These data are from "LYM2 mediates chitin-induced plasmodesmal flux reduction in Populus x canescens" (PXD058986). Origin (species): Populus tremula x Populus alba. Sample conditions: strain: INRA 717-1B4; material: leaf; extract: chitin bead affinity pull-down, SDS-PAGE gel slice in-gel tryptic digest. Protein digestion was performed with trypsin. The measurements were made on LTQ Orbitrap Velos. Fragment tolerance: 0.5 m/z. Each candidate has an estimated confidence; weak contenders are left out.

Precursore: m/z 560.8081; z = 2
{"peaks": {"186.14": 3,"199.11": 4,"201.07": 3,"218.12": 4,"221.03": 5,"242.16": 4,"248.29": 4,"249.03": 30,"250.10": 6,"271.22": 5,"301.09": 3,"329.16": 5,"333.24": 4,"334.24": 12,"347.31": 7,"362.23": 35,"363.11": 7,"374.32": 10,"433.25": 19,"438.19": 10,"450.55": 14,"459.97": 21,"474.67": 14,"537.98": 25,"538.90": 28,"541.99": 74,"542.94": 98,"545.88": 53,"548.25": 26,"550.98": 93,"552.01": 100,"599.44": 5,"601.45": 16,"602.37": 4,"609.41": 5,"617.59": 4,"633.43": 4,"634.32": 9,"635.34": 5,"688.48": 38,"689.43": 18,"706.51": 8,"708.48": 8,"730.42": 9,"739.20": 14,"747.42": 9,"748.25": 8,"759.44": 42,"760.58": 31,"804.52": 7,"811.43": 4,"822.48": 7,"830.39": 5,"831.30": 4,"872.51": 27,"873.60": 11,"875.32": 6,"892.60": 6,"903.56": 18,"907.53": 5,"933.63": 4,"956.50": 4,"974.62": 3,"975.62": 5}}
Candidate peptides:
#1 (-17.03)-QHLASNIGVAK (prob. 0.99)
Formula: C49H81N15O15; Calculated mass: 1119.6037 Da; Error: -1.8 ppm; Share of listed intensity explained: 41%; Backbone bonds with an ion: 9 of 10; Order not fixed by the main ion series: Q1-H2
Peak identities: 218.12 is y2; 374.32 is y4; 601.45 is y6; 688.48 is y7; 759.44 is y8; 872.51 is y9; 249.03 is b2; 362.23 is b3; 433.25 is b4; 634.32 is b6; 747.42 is b7; 804.52 is b8; 903.56 is b9; 974.62 is b10; 201.07 is y2-NH3; 730.42 is b7-NH3; 956.50 is b10-H2O; 334.24 is a3; 552.01 is precursor-H2O 2+; 363.11 is b3 M+1; 602.37 is y6 M+1; 635.34 is b6 M+1; 689.43 is y7 M+1; 873.60 is y9 M+1